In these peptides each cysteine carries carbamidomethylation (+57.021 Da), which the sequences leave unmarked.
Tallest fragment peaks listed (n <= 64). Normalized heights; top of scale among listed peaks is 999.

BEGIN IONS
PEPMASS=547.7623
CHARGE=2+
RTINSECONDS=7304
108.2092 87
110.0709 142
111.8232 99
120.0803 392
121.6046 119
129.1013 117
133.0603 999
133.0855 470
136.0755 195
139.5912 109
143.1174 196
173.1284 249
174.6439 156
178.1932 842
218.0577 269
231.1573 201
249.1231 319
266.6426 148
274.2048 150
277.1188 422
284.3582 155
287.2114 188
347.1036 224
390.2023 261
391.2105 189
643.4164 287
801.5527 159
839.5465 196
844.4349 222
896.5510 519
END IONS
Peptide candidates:
1. FELLGCELN, possible, 45%
Labelled peaks: [(133.0603, "y1+"), (277.1188, "b2+"), (390.2023, "b3+"), (249.1231, "a2+"), (347.1036, "internal-GCE"), (120.0803, "immonium F")]

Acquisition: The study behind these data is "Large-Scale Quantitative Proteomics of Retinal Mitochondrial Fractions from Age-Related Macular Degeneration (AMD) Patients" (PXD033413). The sample originates from Homo sapiens. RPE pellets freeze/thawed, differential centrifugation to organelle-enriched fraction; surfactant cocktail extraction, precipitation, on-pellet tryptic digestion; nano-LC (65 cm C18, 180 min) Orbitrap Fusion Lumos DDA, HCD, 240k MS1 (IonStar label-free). Sample conditions: material: retinal pigment epithelium, organelle-enriched fraction; clinical group: no AMD (Minnesota Grading System stage 1). The digestion used trypsin. Instrument for these spectra: Orbitrap Fusion Lumos.